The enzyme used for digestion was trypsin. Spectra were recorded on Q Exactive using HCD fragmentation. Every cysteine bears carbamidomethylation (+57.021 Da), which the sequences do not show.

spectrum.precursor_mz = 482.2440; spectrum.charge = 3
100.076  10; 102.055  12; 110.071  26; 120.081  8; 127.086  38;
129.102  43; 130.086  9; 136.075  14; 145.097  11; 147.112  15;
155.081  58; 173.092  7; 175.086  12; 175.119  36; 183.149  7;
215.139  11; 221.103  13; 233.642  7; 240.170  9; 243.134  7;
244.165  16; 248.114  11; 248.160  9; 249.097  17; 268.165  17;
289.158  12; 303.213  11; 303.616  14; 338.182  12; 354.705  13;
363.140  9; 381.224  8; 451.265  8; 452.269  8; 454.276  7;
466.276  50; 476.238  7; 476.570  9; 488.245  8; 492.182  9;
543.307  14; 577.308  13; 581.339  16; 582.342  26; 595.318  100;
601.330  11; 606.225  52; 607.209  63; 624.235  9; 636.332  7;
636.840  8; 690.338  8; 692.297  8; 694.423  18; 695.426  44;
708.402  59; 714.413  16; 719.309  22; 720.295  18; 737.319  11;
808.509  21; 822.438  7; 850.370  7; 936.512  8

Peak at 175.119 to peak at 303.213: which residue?
With a residue mass of 128.095, lysine (K) matches the gap of 128.094.

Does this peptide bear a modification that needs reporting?
None to report.

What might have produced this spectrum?
1. QHNEDILEYKR - high, 99%

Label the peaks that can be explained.
175.119  y1
303.213  y2
466.276  y3
233.642  y3^2+
595.318  y4
708.402  y5
354.705  y5^2+
936.512  y7
624.235  b5
737.319  b6
577.308  y4-18
289.158  y4-18^2+
248.114  b2-18
249.097  b2-17
363.140  b3-17
492.182  b4-17
606.225  b5-18
607.209  b5-17
303.616  b5-18^2+
719.309  b6-18
720.295  b6-17
476.238  p-18^3+
476.570  p-17^3+
215.139  int LE-28
243.134  int LE
102.055  imm(E)
110.071  imm(H)
136.075  imm(Y)

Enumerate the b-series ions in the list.
b5 and b6.

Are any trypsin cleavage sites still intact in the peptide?
missed=1; after K10.